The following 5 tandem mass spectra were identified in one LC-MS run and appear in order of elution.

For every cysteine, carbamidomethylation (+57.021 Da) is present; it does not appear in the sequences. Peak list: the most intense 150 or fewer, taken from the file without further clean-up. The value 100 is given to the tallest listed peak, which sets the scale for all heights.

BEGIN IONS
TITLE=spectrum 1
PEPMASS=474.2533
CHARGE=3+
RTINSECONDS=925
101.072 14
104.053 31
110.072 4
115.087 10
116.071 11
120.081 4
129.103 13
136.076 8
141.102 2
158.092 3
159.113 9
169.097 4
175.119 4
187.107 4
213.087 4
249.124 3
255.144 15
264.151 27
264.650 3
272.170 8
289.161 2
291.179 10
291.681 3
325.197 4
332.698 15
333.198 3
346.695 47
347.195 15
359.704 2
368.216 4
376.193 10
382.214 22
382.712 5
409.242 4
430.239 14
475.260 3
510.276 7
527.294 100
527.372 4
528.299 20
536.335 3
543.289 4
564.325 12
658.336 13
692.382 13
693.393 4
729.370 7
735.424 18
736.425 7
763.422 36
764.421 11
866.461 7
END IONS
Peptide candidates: {"PARPAAQAMPSAPR": "good"}
Calculated monoisotopic mass: 1419.7405 Da | Explained intensity: 75% | Backbone bonds with an ion: 9 of 13
Fragment annotation: Imm-Q (101.072), Imm-M (104.053), a2 (141.102), y1-NH3 (158.092), b2 (169.097), y1 (175.119), y2-NH3 (255.144), y5++ (264.151), y5++ iso1 (264.650), y2 (272.170), b3 (325.197), b7++ (346.695), b7++ iso1 (347.195), b8++ (382.214), b8++ iso1 (382.712), y4 (430.239), y5 (527.294), y5 iso1 (528.299), b6 (564.325), y6 (658.336), b7 (692.382), y7 (729.370), a8 (735.424), a8 iso1 (736.425), b8 (763.422), b8 iso1 (764.421)

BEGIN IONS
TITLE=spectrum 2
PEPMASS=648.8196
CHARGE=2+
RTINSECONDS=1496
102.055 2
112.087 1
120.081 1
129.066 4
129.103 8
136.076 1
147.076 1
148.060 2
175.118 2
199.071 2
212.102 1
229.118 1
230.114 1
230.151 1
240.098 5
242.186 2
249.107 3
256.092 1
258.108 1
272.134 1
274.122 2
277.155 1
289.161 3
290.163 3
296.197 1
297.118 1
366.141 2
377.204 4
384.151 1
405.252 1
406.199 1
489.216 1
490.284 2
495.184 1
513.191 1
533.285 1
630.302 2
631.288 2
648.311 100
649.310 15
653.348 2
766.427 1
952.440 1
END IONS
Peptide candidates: {"EQGSEIYLKTE": "firm"}
Calculated monoisotopic mass: 1295.6245 Da | Explained intensity: 14% | Backbone bonds with an ion: 7 of 10
Fragment annotation: a1 (102.055), Imm-Y (136.076), y1 (148.060), a2 (230.114), b2-H2O (240.098), y2 (249.107), b2 (258.108), b3-H2O (297.118), y3 (377.204), b4-H2O (384.151), y4 (490.284), b5-H2O (513.191), y5 (653.348), y6 (766.427)

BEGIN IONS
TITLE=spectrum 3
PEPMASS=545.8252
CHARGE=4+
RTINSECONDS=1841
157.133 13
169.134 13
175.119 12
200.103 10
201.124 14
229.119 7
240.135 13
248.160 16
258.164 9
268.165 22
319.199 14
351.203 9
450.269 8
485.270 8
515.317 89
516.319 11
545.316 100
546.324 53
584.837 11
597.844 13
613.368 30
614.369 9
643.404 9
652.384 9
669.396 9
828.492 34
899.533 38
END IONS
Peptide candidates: {"KAQTALKDLQAIAGQKPVATK": "good"}
Calculated monoisotopic mass: 2179.2689 Da | Explained intensity: 61% | Backbone bonds with an ion: 8 of 20
Fragment annotation: int(AQ) (200.103), y4-NH3++ (201.124), int(DL) (229.119), y2 (248.160), y5++ (258.164), int(PVA) (268.165), y3 (319.199), y9++ (450.269), int(KDLQ) (485.270), y5 (515.317), y5 iso1 (516.319), b11++ (584.837), y12-NH3++ (597.844), b6 (613.368), b6 iso1 (614.369), y6 (643.404), y8 (828.492), y9 (899.533)

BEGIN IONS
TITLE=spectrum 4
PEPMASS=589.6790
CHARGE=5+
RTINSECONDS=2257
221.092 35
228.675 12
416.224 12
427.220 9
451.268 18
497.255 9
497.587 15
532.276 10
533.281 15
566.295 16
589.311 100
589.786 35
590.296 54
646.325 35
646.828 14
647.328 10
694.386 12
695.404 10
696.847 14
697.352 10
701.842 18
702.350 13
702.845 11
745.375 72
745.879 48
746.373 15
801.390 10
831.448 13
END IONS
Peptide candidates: {"GYMTTIHSYTGDQPTLDTMHKDLYR": "good"}
Calculated monoisotopic mass: 2943.3531 Da | Explained intensity: 55% | Backbone bonds with an ion: 9 of 24
Fragment annotation: b2 (221.092), y6++ (416.224), int(PTLD) (427.220), y3 (451.268), y12+++ (497.255), y12+++ iso1 (497.587), y8++ (532.276), y4 (566.295), y10++ (646.325), y10++ iso1 (646.828), y10++ iso2 (647.328), y5 (694.386), y11++ (696.847), y11++ iso1 (697.352), y12++ (745.375), y12++ iso1 (745.879), y6 (831.448)

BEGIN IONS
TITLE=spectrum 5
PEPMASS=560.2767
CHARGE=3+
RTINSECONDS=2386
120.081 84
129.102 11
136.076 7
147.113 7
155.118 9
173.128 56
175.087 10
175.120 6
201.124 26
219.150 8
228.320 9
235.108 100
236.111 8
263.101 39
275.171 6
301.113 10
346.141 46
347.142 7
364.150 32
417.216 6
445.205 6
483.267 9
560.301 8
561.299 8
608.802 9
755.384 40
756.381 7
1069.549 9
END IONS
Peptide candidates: {"DFTVFGGSLSNAHAQK": "firm"}
Calculated monoisotopic mass: 1677.8111 Da | Explained intensity: 86% | Backbone bonds with an ion: 8 of 15
Fragment annotation: Imm-F (120.081), y1-H2O (129.102), y1 (147.113), int(TV-CO) (173.128), int(TV) (201.124), a2 (235.108), a2 iso1 (236.111), b2 (263.101), y2 (275.171), b3-H2O (346.141), b3-H2O iso1 (347.142), b3 (364.150), b4-H2O (445.205), y4 (483.267), y12++ (608.802), y7 (755.384), y7 iso1 (756.381), y11 (1069.549)

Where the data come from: Species sampled: Caulobacter vibrioides. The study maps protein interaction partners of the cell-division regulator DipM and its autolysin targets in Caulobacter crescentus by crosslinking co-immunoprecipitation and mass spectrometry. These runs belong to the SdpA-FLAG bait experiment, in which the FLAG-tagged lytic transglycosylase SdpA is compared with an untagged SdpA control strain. Experimental condition: strain: NA1000 derivative; material: cells; extract: anti-FLAG co-immunoprecipitation after formaldehyde crosslinking. Digestion protease: trypsin. The instrument in this experiment was Q Exactive Plus; ions were fragmented by HCD.